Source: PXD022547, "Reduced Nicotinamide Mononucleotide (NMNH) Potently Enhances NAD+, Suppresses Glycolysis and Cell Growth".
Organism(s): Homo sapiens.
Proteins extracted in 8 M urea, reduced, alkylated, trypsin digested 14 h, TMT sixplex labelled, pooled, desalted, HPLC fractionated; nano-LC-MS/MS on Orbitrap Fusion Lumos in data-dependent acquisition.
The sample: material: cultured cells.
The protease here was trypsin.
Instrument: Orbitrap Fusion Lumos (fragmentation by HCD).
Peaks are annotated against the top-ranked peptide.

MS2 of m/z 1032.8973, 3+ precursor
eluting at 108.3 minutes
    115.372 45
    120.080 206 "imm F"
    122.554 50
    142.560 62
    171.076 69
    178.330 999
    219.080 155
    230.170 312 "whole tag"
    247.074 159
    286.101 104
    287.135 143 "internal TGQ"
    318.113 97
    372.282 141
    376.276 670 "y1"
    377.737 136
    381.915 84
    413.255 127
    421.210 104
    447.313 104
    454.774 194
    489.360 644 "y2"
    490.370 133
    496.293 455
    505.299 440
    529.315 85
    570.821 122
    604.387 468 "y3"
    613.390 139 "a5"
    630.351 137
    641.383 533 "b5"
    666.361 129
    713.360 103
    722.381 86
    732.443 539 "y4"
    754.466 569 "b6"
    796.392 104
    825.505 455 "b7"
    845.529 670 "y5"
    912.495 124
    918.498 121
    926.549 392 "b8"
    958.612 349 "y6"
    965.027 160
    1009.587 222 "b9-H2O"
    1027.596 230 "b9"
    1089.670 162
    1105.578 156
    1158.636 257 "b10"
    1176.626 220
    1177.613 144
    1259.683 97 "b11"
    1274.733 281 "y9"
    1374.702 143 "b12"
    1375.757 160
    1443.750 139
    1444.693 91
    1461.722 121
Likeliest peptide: (tmt)-GPTGVIATTMTDSFLTGQMLLQDLK(tmt), probability 99%
Chemical formula: C131[13C]8H232N30[15N]2O42S2
Calculated monoisotopic mass: 3095.6652 Da
Error: +1.6 ppm
Share of listed intensity explained: 55%
Cleavages seen: 15 of 24
Source protein: NADPH:adrenodoxin oxidoreductase, mitochondrial (FDXR, P22570)
Taxon: Homo sapiens
Order taken from the database: G1-V5, S13-T16, G17-M19